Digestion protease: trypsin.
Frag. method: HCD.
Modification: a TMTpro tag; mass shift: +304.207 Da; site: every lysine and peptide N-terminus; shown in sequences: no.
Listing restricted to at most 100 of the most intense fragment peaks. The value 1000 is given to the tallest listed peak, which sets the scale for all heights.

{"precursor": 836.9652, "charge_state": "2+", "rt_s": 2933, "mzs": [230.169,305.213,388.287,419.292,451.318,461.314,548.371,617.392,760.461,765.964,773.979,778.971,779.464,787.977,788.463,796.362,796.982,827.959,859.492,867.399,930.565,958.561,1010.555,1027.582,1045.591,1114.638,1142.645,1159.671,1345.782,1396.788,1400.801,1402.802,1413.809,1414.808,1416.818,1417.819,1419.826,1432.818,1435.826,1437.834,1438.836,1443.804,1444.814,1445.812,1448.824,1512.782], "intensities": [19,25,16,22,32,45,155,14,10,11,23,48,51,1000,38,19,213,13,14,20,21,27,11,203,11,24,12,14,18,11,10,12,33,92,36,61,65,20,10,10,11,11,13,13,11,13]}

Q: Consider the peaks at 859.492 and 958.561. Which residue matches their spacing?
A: The residue matching the gap of 99.069 is valine (V), residue mass 99.068.

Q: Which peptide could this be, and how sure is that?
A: RPTEAVS[+79.9663]PK (99%)

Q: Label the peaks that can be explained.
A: 305.213 = tag ion | 451.318 = y1 | 461.314 = b1 | 548.371 = y2 | 617.392 = y3-H3PO4 | 760.461 = a4 | 787.977 = parent-H3PO4(2+) | 788.463 = b4 | 827.959 = parent-H2O(2+) | 859.492 = b5 | 930.565 = a6 | 958.561 = b6 | 1027.582 = b7-H3PO4 | 1114.638 = y8-H3PO4

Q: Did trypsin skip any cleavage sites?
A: None were missed.

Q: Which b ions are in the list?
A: b1, b4, b5 and b6.